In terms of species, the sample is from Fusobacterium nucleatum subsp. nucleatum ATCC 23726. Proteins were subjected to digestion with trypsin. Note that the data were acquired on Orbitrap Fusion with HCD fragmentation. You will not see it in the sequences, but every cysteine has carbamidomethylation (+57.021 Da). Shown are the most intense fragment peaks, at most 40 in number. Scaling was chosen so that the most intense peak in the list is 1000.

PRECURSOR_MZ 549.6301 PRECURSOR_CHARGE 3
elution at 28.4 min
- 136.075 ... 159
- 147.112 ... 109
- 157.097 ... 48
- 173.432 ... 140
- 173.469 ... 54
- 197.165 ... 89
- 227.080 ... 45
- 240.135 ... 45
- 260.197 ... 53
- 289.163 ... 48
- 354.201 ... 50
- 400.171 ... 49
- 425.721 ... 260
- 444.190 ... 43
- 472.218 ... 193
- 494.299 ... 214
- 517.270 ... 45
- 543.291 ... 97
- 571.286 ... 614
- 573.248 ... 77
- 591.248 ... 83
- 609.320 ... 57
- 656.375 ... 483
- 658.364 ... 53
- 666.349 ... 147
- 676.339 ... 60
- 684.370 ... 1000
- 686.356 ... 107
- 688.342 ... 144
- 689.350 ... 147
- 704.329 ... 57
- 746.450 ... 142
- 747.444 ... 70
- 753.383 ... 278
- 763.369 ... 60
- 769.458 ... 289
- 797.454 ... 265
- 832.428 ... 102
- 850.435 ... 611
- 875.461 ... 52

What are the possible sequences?
RGEEVIIPSGN(deam)SFIK (prob. 98%)

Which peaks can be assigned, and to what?
147.112,y1
260.197,y2
494.299,y4
609.320,y5
666.349,y6
753.383,y7
850.435,y8
425.721,y8^2
472.218,b4
571.286,b5
684.370,b6
797.454,b7
832.428,y8-H2O
543.291,a5
656.375,a6
769.458,a7